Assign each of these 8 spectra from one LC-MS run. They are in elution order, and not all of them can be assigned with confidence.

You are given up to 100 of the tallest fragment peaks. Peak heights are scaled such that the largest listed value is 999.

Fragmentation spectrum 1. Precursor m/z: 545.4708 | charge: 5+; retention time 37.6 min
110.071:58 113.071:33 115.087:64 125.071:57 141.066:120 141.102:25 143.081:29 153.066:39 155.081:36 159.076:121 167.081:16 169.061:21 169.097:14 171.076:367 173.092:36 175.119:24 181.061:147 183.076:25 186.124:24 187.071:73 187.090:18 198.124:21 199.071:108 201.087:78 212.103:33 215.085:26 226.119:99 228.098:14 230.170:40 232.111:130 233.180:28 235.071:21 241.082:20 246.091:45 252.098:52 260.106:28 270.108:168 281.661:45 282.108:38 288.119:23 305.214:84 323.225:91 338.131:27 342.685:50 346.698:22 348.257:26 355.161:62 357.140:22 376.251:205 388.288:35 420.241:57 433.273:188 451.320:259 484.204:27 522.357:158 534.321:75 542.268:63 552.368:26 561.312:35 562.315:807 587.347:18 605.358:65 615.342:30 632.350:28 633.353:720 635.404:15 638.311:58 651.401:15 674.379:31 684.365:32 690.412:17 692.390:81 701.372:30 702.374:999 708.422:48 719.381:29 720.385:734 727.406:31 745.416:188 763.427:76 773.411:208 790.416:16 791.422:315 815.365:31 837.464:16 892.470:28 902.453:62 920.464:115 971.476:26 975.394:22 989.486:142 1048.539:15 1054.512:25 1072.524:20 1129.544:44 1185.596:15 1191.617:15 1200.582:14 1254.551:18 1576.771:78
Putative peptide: (+304.21)-AGEASAES(-18.01)TGAADGAPQEEGEAK(+304.21), possible; alternatively (+304.21)-AGEASAE(-18.01)STGAADGAPQEEGEAK(+304.21), unlikely
Positional isomers that this scan does not fully resolve.
Ions assigned for the first candidate: b5-H2O = 702.37; b3 = 562.32; b5 = 720.39; b4 = 633.35; int(S(-18.01)T) = 171.08; b6 = 791.42; y1 = 451.32; b6-H2O = 773.41; b1 = 376.25; b2 = 433.27; int(AES(-18.01)) = 270.11; y2 = 522.36; int(ES(-18.01)-H2O) = 181.06; b8 = 989.49; int(AS) = 159.08; int(AS-H2O) = 141.07; b7 = 920.46; int(ES(-18.01)) = 199.07; int(PQ) = 226.12; whole tag = 305.21; a5 = 692.39; int(EA) = 201.09; y13 = 1576.77; a6 = 763.43; a3 = 534.32; int(GE) = 187.07; a4 = 605.36; int(AA-CO) = 115.09; int(PQE) = 355.16; int(AES(-18.01)-H2O) = 252.10; y4 = 708.42; b10-H2O = 1129.54; int(S(-18.01)T-H2O) = 153.07; int(EA-CO) = 173.09; b4-H2O = 615.34; int(AA) = 143.08; a7 = 892.47; int(PQEE) = 484.20; b8-H2O = 971.48; a1 = 348.26; int(AP-CO) = 141.10; int(EA-H2O) = 183.08; int(EAS) = 288.12; int(SAES(-18.01)) = 357.14; int(PQ-CO) = 198.12; int(GE-H2O) = 169.06; b9-H2O = 1072.52; y4-H2O = 690.41; y5 = 837.46; y3 = 651.40; y8 = 1191.62; int(S(-18.01)TG) = 228.10; b11-H2O = 1200.58; int(AP) = 169.10

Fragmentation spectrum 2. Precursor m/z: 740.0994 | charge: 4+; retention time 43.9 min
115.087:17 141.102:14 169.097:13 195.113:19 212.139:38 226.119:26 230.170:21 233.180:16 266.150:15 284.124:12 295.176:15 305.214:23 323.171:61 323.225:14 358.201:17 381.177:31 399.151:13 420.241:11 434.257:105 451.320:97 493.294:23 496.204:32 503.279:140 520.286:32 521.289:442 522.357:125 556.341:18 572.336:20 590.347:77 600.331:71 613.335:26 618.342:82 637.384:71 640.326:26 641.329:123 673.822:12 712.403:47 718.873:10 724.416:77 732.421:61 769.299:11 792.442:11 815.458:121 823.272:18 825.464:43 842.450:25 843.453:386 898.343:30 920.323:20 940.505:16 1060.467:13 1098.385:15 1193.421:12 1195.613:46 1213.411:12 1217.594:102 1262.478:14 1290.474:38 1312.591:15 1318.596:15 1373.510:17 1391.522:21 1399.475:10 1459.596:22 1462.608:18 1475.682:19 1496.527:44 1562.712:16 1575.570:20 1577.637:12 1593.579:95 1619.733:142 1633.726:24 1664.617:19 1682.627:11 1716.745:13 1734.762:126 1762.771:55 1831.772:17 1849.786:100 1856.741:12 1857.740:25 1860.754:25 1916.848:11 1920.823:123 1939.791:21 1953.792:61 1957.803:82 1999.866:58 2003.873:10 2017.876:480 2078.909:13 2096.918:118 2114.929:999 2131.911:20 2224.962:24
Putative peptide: (+304.21)-ESPPQPPADDGSEEPGSETSDAK(+304.21) + a sodium ion in place of a proton (+21.982 Da) (site open), probable
Ions assigned: y18 = 2114.93; y17 = 2017.88; b2 = 521.29; b5 = 843.45; y13 = 1619.73; b2-H2O = 503.28; y14 = 1734.76; y2 = 522.36; y16 = 1920.82; a5 = 815.46; y18-H2O = 2096.92; b1 = 434.26; y15 = 1849.79; y1 = 451.32; b3 = 618.34; a3 = 590.35; y4 = 724.42; b3-H2O = 600.33; y3 = 637.38; int(PPQ) = 323.17; y17-H2O = 1999.87; b14 = 1762.77; y9 = 1195.61; y5 = 825.46; int(PPADD) = 496.20; int(PPAD) = 381.18; int(PQ) = 226.12; y19-H2O = 2224.96; a2 = 493.29; whole tag = 305.21; int(PP) = 195.11; y11 = 1475.68; y15-H2O = 1831.77; y12 = 1562.71; b6 = 940.51; int(PPA) = 266.15; int(PA-CO) = 141.10; int(PADD) = 399.15; y14-H2O = 1716.75; int(PA) = 169.10; y10++ = 673.82; int(PAD) = 284.12; b16 = 1916.85; b17 = 2003.87

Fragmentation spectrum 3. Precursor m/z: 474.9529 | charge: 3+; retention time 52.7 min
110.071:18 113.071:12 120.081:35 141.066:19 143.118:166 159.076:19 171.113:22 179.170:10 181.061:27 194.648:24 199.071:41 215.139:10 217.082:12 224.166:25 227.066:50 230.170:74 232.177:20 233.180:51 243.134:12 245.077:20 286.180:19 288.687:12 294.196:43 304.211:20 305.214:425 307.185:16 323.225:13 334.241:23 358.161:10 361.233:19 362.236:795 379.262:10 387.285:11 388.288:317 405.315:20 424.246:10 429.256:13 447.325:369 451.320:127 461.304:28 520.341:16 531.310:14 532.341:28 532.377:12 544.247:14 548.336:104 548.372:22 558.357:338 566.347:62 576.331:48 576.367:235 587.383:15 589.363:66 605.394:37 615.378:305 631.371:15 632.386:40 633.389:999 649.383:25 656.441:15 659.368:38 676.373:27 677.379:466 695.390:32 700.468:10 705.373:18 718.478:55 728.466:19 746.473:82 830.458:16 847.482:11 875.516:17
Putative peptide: (+304.21)-GITGIE(-18.01)DK(+304.21), likely; alternatively (+304.21)-GITGIED(-18.01)K(+304.21), unlikely
Positional isomers that this scan does not fully resolve.
Ions assigned for the first candidate: b4 = 633.39; b1 = 362.24; y3 = 677.38; whole tag = 305.21; a2 = 447.33; b3-H2O = 558.36; b4-H2O = 615.38; b3 = 576.37; int(GI-CO) = 143.12; y1 = 451.32; y2-H2O = 548.34; b5 = 746.47; y2 = 566.35; a5 = 718.48; int(E(-18.01)D) = 227.07; int(E(-18.01)D-CO) = 199.07; y3-H2O = 659.37; a4 = 605.39; a1 = 334.24; int(GI) = 171.11; a3 = 548.37; b5-H2O = 728.47; int(TG-H2O) = 141.07; int(TG) = 159.08; y5-NH3 = 830.46; y7++ = 531.31; y5 = 847.48; y5++ = 424.25; int(IT) = 215.14

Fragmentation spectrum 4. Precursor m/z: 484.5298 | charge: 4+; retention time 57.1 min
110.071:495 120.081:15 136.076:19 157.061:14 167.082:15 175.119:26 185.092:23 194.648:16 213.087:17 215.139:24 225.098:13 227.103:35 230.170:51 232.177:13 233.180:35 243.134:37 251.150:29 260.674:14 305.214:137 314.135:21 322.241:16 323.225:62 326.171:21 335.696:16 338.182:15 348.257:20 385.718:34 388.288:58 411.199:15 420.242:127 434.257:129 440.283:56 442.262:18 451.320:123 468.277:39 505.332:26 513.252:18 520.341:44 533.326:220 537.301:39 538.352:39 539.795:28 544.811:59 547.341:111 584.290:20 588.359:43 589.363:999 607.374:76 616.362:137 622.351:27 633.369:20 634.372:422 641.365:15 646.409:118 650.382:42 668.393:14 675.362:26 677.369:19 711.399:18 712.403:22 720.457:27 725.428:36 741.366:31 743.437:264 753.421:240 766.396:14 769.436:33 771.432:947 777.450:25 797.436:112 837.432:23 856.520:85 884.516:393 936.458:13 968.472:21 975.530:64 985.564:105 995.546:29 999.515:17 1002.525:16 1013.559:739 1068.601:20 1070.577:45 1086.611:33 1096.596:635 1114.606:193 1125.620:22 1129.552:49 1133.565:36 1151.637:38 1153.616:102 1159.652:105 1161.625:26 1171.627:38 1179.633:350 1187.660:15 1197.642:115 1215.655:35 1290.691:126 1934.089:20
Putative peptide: (+304.21)-ELSHLETTISS(-18.01)K(+304.21), possible; alternatively (+304.21)-ELSHLETTIS(-18.01)SK(+304.21), unlikely
Positional isomers that this scan does not fully resolve.
Ions assigned for the first candidate: y3-H2O = 589.36; b4 = 771.43; b6 = 1013.56; b7-H2O = 1096.60; immonium H = 110.07; b3 = 634.37; b5 = 884.52; a4 = 743.44; b4-H2O = 753.42; b7 = 1114.61; whole tag = 305.21; b3-H2O = 616.36; b1 = 434.26; y1 = 451.32; b8-H2O = 1197.64; b2 = 547.34; a6 = 985.56; a5 = 856.52; y3 = 607.37; y2 = 520.34; int(LE) = 243.13; b8 = 1215.66; a7 = 1086.61; int(HL) = 251.15; b6-H2O = 995.55; y4 = 720.46; int(TI) = 215.14; a8 = 1187.66; int(LSH) = 338.18; int(SS(-18.01)) = 157.06; y2++ = 260.67; int(SH) = 225.10

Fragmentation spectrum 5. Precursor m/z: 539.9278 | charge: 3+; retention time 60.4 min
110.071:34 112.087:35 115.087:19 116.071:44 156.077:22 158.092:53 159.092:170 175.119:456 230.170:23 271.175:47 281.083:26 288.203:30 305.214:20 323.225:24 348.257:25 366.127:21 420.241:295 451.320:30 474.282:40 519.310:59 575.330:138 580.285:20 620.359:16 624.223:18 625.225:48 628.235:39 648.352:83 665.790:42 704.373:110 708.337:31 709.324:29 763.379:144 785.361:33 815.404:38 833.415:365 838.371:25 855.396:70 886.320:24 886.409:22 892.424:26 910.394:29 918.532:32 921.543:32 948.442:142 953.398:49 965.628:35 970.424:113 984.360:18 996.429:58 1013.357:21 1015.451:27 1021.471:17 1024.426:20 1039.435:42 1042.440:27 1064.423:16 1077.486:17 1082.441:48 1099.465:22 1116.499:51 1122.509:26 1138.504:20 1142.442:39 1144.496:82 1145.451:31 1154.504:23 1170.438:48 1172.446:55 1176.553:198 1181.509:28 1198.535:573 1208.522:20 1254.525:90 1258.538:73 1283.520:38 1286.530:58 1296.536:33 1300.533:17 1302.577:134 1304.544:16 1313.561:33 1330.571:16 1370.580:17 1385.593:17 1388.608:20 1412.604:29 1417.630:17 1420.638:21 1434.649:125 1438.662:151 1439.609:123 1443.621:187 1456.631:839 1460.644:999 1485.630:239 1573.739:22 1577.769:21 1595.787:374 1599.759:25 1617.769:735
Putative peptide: (+304.21)-DVEDEETWIR with a sodium ion in place of a proton (+21.982 Da) (unlocalised), probable
Ions assigned: p = 1617.77; y9 = 1198.54; y1 = 175.12; y6 = 833.42; b1 = 420.24; immonium W = 159.09; y4 = 575.33; a8 = 1302.58; y7 = 970.42; y5 = 704.37; b3 = 648.35; b7 = 1144.50; b2 = 519.31; y1-NH3 = 158.09; a7 = 1116.50; y7-NH3 = 953.40; y8-NH3 = 1082.44; y2-NH3 = 271.18; y3 = 474.28; y6-H2O = 815.40; immonium R-NH3 = 112.09; b4 = 785.36; y2 = 288.20; y9-NH3 = 1181.51; y8 = 1099.47; int(VED(+21.98)) = 366.13; whole tag = 305.21; a3 = 620.36; b8 = 1330.57

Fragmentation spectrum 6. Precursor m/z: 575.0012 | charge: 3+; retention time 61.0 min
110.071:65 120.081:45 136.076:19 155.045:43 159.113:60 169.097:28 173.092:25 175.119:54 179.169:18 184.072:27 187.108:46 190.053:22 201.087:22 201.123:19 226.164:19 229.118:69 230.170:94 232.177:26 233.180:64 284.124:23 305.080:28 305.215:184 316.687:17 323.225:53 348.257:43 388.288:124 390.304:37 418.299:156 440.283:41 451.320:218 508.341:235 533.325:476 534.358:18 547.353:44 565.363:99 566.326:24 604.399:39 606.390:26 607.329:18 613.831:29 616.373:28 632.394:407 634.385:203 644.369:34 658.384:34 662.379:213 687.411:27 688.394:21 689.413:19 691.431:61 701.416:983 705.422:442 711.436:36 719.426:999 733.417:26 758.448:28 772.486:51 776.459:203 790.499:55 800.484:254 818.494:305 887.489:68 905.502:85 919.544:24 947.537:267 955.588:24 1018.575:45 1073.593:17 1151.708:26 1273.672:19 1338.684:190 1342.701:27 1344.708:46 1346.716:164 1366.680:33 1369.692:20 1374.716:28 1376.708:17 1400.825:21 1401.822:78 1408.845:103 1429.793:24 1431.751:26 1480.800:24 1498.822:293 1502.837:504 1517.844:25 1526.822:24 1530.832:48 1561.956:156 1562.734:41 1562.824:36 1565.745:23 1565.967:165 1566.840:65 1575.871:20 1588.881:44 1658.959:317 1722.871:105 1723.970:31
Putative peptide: (+304.21)-IDVSVEAAS(-18.01)GGK(+304.21), probable
Ions assigned: b4 = 719.43; b4-H2O = 701.42; b2 = 533.33; y5 = 705.42; b3 = 632.39; b5 = 818.49; b6 = 947.54; b5-H2O = 800.48; y2 = 508.34; y1 = 451.32; y6 = 776.46; y4 = 634.39; whole tag = 305.22; b1 = 418.30; y3 = 565.36; y7 = 905.50; int(VE) = 229.12; y7-H2O = 887.49; a4 = 691.43; int(VS-CO) = 159.11; a5 = 790.50; int(VS) = 187.11; b7 = 1018.58; y3-H2O = 547.35; a3 = 604.40; a1 = 390.30; y4-H2O = 616.37; y6-H2O = 758.45; int(VS-H2O) = 169.10; y5-H2O = 687.41; int(S(-18.01)GG) = 184.07; int(EA-CO) = 173.09; a6 = 919.54; int(EA) = 201.09; y5-NH3 = 688.39; y1++ = 226.16; int(VE-CO) = 201.12; y9-H2O = 1073.59

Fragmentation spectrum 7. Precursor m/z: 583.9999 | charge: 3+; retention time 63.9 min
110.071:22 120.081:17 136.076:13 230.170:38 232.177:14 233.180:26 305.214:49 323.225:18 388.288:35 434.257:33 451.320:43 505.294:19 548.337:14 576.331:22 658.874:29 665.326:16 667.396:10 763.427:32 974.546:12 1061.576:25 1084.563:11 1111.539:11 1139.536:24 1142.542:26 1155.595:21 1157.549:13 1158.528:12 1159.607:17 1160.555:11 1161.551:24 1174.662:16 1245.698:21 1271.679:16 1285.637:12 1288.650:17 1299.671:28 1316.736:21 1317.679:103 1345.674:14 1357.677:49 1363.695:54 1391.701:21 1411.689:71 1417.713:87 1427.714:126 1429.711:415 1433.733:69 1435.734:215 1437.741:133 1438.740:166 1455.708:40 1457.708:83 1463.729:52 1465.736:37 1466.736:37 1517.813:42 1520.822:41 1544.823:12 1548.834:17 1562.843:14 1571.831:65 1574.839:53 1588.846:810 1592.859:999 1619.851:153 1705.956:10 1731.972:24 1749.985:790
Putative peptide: (+304.21)-EAALSTALSEK(+304.21) plus a sodium ion in place of a proton (+21.982 Da), site not determined, possible
Ions assigned: p = 1749.99; whole tag = 305.21; y1 = 451.32; b1 = 434.26; y10++ = 658.87; b10 = 1299.67; y7 = 1061.58; b3 = 576.33; y10 = 1316.74; y9 = 1245.70; b2 = 505.29; y8 = 1174.66; a10 = 1271.68; a3 = 548.34; y6 = 974.55

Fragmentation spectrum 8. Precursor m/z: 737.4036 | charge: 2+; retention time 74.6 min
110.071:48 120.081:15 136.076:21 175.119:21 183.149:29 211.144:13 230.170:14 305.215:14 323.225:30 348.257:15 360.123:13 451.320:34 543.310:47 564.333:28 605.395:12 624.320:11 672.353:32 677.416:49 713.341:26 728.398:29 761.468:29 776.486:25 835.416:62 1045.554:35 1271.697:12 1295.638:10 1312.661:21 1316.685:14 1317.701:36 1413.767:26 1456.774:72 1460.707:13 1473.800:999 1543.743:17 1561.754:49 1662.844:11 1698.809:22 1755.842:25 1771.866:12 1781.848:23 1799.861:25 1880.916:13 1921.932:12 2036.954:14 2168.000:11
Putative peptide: none found

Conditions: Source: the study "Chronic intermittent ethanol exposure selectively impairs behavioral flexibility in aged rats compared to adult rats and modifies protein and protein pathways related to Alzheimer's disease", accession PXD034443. In terms of species, the sample is from Rattus norvegicus. The proteins had been digested by trypsin. The mass spectrometer used for acquisition was Q Exactive HF.